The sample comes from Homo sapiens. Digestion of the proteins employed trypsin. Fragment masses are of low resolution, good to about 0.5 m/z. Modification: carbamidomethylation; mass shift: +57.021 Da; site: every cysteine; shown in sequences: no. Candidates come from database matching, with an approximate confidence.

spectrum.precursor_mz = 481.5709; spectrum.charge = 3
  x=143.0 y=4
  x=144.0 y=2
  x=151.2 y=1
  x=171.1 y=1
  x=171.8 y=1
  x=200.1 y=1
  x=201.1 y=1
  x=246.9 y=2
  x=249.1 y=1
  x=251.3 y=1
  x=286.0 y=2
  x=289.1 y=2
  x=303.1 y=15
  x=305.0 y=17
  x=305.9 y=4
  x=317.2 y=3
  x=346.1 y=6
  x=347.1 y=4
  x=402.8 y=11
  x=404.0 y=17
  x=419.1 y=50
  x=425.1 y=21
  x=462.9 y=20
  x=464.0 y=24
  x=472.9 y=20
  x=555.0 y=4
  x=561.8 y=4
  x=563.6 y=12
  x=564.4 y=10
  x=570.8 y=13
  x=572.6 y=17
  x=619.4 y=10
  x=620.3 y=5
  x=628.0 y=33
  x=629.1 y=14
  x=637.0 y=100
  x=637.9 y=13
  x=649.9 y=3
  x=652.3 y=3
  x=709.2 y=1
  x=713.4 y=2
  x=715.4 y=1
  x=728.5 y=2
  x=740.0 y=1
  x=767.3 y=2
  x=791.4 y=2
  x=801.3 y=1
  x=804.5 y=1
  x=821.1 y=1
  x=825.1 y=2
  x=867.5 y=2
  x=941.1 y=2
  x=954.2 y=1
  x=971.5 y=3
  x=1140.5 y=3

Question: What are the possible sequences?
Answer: GIEQSHNTSADKR
Certainty: high
Next best: none found

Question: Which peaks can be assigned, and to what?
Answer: 143.0 -> a2 | 303.1 -> y2 | 419.1 -> y11-H2O(3+) | 425.1 -> y11(3+) or b8-H2O(2+) | 462.9 -> y12(3+) | 561.8 -> b11-H2O(2+) | 563.6 -> y10-H2O(2+) or y10-NH3(2+) | 570.8 -> b11(2+) | 572.6 -> y10(2+) | 628.0 -> y11-H2O(2+) | 637.0 -> y11(2+) | 652.3 -> b6 | 1140.5 -> b11